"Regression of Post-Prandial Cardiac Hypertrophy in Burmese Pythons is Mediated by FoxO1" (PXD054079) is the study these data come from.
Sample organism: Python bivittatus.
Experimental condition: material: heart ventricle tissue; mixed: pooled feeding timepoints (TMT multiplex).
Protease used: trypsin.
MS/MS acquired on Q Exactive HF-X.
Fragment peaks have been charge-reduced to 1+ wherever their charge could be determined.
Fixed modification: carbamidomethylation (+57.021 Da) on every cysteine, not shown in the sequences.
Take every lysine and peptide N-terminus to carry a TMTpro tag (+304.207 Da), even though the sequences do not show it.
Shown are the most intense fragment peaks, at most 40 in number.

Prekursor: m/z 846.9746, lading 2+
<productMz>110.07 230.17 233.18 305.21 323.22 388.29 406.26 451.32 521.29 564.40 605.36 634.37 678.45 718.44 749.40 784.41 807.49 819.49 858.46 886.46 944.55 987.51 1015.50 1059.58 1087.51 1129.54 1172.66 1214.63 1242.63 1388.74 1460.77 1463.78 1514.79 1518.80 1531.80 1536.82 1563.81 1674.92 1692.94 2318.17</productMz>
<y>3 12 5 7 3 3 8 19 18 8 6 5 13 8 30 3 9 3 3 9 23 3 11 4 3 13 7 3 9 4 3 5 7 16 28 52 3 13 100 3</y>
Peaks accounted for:
ion	m/z
imm(H)	110.07
whole tag	305.21
b1+	406.26
y1+	451.32
b2+	521.29
y2+	564.40
b3+	634.37
y3+	678.45
b4+	749.40
y4+	807.49
a5+	858.46
b5+	886.46
y5+	944.55
a6+	987.51
b6+	1015.50
y6+	1059.58
b7+	1129.54
y7+	1172.66
a8+	1214.63
b8+	1242.63
prec+	1692.94
Leading candidate: TDLN[+0.9840]HENLK
Conf.: 0.99
Competing matches: none
Modified residues: deamidation on N4
Chemical formula: C61[13C]14H123N15[15N]4O24
Theoretical neutral mass: 1691.9339 Da
Error: +0.4 ppm
Intensity explained: 63%
Protein: Creatine kinase M-type (CKM, A0A9F2QYM1)
Location: 108-116
Order not fixed by the main ion series: none